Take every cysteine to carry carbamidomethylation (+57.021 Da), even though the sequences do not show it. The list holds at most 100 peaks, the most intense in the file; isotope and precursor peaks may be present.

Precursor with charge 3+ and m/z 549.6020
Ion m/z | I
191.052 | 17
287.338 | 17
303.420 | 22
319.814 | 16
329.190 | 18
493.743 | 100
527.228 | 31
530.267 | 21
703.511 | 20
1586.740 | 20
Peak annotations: 329.190: y3 +PGR, 530.267: y5 +NS, 493.743: b9-NH3^2
Assignment: VKNSQM[Oxidation]ADLNNSPGR [60%]

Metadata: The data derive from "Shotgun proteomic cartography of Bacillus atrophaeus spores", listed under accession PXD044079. The sample under study is from Bacillus atrophaeus ATCC 9372. Sample conditions: strain: ATCC 9372; material: spores; extract: SDS-PAGE single band, trypsin digest. The sample was digested using trypsin. The instrument was Q Exactive HF.